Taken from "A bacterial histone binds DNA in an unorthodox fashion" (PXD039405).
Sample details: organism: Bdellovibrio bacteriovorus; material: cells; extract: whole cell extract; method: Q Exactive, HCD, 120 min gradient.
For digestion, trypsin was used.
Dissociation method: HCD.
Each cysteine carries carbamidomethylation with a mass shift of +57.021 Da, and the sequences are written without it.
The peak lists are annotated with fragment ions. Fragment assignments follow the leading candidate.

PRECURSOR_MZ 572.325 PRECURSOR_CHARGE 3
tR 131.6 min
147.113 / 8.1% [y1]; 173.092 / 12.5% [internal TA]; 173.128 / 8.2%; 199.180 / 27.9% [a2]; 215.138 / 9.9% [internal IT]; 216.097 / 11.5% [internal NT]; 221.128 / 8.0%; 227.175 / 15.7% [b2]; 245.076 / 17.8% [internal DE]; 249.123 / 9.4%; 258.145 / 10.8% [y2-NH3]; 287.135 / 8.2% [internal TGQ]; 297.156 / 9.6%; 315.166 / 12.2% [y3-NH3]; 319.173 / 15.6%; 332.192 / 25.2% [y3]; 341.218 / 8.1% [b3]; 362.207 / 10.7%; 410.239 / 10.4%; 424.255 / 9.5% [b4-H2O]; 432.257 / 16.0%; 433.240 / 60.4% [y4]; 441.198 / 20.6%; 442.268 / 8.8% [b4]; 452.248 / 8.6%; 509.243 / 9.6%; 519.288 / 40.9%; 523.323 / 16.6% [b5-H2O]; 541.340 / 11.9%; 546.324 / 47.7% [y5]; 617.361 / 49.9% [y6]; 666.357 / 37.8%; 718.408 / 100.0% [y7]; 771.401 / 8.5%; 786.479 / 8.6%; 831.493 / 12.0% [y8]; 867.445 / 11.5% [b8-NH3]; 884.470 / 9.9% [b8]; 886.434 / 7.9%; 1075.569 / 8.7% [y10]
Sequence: ILNTVVDEITAITGQK
Conf.: very strong, 99%
Mods: none
Monoisotopic mass: 1713.9513 Da
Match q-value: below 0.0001
Organism: Bdellovibrio bacteriovorus
Neutral mass: 1713.953 Da